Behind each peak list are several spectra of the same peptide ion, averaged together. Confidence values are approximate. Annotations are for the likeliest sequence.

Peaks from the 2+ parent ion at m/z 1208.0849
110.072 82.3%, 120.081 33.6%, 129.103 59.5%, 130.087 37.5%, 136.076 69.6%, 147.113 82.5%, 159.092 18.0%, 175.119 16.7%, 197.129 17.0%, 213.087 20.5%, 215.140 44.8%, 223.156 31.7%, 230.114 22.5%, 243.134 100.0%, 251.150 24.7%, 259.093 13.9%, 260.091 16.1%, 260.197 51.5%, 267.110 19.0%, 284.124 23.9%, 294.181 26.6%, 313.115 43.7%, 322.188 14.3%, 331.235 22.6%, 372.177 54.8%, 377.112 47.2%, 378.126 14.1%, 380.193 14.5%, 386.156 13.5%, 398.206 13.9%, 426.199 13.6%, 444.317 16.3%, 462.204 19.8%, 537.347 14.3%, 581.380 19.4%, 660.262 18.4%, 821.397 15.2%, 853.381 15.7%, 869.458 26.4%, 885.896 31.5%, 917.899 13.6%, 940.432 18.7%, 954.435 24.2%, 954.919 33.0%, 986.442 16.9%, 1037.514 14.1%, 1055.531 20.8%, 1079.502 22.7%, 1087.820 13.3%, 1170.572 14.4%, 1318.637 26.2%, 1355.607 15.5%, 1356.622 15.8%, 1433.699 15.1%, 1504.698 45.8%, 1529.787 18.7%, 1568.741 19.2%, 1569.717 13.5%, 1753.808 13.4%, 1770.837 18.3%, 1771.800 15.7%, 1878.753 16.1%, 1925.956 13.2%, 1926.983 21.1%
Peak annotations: 110.072 -> H immonium | 120.081 -> F immonium | 129.103 -> y(1)-H2O | 130.087 -> y(1)-NH3 | 147.113 -> y(1) | 260.197 -> y(2) | 284.124 -> internal-PDA | 313.115 -> b(4)-CH4SO | 322.188 -> internal-HIA | 331.235 -> y(3) | 377.112 -> b(4) | 426.199 -> b(5)-CH4SO | 444.317 -> y(4) | 581.380 -> y(5) | 869.458 -> y(7) | 917.899 -> b(17)^2 | 986.442 -> b(18)^2 | 1037.514 -> y(9)-H2O | 1055.531 -> y(9) | 1170.572 -> y(10) | 1529.787 -> y(13) | 1925.956 -> y(17) | 1926.983 -> y(17) 13C
Likeliest peptide: DM[Oxidation]GGLPDALFVIDADHEHIAIK with a sodium ion in place of a proton (+21.982 Da) (unlocalised)
Conf.: very high

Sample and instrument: The specimen is from Escherichia coli. Peptides were fragmented with HCD.